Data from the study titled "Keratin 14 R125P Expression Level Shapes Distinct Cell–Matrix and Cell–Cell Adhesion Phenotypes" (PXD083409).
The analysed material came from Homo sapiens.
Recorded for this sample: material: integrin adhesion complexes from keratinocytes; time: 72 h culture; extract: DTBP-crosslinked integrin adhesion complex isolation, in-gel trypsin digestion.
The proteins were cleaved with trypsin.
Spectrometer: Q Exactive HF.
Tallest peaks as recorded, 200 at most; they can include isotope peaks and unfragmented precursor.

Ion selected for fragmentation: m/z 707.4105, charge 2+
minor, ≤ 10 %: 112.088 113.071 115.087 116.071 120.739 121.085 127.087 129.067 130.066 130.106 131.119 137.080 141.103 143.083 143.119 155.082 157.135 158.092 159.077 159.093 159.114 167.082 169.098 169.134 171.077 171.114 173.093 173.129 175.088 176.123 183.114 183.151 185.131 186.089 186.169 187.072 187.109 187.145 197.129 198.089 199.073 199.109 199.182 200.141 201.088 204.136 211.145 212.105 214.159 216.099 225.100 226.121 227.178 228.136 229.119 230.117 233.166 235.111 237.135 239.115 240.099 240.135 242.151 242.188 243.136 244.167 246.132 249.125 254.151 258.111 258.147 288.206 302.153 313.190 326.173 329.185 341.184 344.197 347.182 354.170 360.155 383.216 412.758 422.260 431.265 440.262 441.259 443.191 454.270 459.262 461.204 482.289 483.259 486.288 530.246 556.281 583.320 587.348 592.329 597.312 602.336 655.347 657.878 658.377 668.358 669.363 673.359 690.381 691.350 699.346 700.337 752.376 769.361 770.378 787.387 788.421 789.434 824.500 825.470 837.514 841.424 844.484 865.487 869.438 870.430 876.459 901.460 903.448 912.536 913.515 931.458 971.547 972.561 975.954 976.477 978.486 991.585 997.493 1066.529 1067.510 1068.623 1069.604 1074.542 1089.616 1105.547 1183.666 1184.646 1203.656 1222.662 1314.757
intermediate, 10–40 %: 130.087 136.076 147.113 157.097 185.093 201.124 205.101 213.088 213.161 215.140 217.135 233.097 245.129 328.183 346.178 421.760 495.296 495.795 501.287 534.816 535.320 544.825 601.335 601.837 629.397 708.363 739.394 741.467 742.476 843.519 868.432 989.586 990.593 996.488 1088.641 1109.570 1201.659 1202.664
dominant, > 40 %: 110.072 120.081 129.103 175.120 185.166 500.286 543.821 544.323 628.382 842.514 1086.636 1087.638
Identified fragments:
112.088  immonium R-NH3
120.081  immonium F
121.085  immonium F isotope
158.092  y1-NH3
175.120  y1
176.123  y1 isotope
183.151  internal-PL-CO
185.093  internal-DP-CO
185.166  a2
186.169  a2 isotope
187.145  internal-TI-CO
197.129  internal-TI-H2O
201.124  internal-LD-CO
211.145  internal-PL
213.088  internal-DP
213.161  b2
215.140  internal-TI
217.135  internal-PF-CO
229.119  internal-LD
242.188  internal-IK
245.129  internal-PF
246.132  internal-PF isotope
249.125  internal-FT
326.173  internal-LDP
346.178  internal-PFT
347.182  internal-PFT isotope
360.155  internal-DPF
412.758  y7-H2O++
421.760  y7++
422.260  y7++ isotope
454.270  internal-KPLD
459.262  internal-PFTI
461.204  internal-DPFT
483.259  y4-NH3
486.288  y8-H2O++
495.296  y8++
495.795  y8++ isotope
500.286  y4
501.287  y4 isotope
534.816  y9-H2O++
535.320  y9-H2O++ isotope
543.821  y9++
544.323  y9++ isotope
544.825  y9++ 2nd isotope
592.329  y10-H2O++
601.335  y10++
601.837  y10++ isotope
602.336  y10++ 2nd isotope
628.382  y5
655.347  b6-H2O
657.878  y11++
658.377  y11++ isotope
673.359  b6
741.467  y6
742.476  y6 isotope
824.500  y7-H2O
842.514  y7
843.519  y7 isotope
972.561  y8-NH3
989.586  y8
990.593  y8 isotope
1068.623  y9-H2O
1069.604  y9-NH3
1086.636  y9
1087.638  y9 isotope
1088.641  y9 2nd isotope
1184.646  y10-NH3
1201.659  y10
1202.664  y10 isotope
1314.757  y11
Best match: VLDPFTIKPLDR
Estimated confidence: 99%
Alternative assignments: -
PTMs: none
Chemical formula: C66H108N16O18
Error: +2.6 ppm
Cleavages seen: 9 of 11
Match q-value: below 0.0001
From protein: Transketolase (TKT, P29401)
Protein's organism: Homo sapiens
Observed mass: 1412.806 Da
Order not shown by the fragments: P9-D11